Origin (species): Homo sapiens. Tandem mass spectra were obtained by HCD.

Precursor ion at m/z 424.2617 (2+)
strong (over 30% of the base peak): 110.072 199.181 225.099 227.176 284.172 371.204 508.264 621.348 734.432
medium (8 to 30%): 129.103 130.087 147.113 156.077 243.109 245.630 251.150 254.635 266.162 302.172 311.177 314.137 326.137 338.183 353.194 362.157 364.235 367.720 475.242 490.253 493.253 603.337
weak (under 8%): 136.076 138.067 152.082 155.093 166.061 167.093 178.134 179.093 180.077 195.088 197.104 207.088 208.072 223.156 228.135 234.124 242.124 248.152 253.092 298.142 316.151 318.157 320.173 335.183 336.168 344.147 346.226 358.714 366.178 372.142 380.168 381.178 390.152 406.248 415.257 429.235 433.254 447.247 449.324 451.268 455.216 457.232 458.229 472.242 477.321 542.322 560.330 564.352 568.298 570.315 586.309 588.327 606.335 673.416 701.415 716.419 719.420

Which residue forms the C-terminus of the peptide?
Lysine [K].

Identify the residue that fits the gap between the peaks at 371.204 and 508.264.
A difference of 137.060 is observed; it matches histidine (H), residue mass 137.059.

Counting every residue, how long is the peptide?
Length: 7 residues.

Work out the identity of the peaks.
| m/z | ion |
|---|---|
| 110.072 | imm(H) |
| 129.103 | y1-H2O |
| 130.087 | y1-NH3 |
| 147.113 | y1 |
| 197.104 | internal HS-CO |
| 199.181 | a2 |
| 207.088 | internal HS-H2O |
| 223.156 | internal LH-CO |
| 225.099 | internal HS |
| 227.176 | b2 |
| 245.630 | y4-H2O(2+) |
| 251.150 | internal LH |
| 254.635 | y4(2+) |
| 266.162 | y2-H2O |
| 284.172 | y2 |
| 302.172 | y5-H2O(2+) |
| 311.177 | y5(2+) |
| 320.173 | internal LHS-H2O |
| 338.183 | internal LHS |
| 344.147 | internal HSH-H2O |
| 353.194 | y3-H2O |
| 358.714 | y6-H2O(2+) |
| 362.157 | internal HSH |
| 364.235 | internal LLH |
| 367.720 | y6(2+) |
| 371.204 | y3 |
| 415.257 | p-H2O(2+) |
| 449.324 | a4 |
| 451.268 | internal LLHS |
| 475.242 | internal LHSH |
| 477.321 | b4 |
| 490.253 | y4-H2O |
| 508.264 | y4 |
| 564.352 | b5 |
| 603.337 | y5-H2O |
| 621.348 | y5 |
| 673.416 | a6 |
| 701.415 | b6 |
| 716.419 | y6-H2O |
| 734.432 | y6 |

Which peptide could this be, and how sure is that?
ILLHSHK (99%)

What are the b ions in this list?
b2, b4, b5 and b6.

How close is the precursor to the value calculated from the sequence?
Theory gives m/z 424.2611; the error is then +1.5 ppm.

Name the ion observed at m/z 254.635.
m/z 254.635 corresponds to y4(2+), i.e. the last 4 residues (HSHK), charge 2+.

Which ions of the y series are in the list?
y1, y2, y3, y4, y5 and y6.